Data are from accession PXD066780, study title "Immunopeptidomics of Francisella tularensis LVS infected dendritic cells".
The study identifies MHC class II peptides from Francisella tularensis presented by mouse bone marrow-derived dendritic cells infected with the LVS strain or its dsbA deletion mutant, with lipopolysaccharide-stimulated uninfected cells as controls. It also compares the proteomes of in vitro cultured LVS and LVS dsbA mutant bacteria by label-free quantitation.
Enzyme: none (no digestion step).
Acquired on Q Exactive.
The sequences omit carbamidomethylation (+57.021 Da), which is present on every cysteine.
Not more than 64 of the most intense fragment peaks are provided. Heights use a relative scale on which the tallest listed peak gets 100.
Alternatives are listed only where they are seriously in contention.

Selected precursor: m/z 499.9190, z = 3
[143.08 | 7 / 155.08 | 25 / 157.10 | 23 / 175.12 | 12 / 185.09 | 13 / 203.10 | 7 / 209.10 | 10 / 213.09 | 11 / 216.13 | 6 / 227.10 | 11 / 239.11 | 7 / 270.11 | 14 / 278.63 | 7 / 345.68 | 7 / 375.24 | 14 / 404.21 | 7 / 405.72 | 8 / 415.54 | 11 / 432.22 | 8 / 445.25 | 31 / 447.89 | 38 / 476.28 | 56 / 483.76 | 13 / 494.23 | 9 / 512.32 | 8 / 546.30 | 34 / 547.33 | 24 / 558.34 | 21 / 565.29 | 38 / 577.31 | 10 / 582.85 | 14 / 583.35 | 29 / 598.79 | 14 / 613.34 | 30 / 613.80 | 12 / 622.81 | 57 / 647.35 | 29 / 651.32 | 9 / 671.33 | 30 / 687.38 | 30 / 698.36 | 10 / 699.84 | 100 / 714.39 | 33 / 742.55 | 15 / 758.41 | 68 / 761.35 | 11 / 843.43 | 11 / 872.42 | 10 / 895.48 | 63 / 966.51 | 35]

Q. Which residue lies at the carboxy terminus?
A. Residue: proline (P).

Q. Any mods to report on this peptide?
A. No modifications to list.

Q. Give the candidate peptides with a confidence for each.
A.
1. VGPDYAHAEARKSP: 99%

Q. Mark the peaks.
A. 155.08 int. GP | 157.10 b2 | 185.09 y2-H2O | 203.10 y2 | 209.10 int. AH | 213.09 int. PD | 216.13 int. KS | 270.11 int. GPD | 415.54 y11+++ | 447.89 y12+++ | 483.76 y9++ | 558.34 y5 | 565.29 y10++ | 613.80 y11-H2O++ | 622.81 y11++ | 671.33 y12++ | 687.38 y6 | 699.84 y13++ | 758.41 y7 | 895.48 y8 | 966.51 y9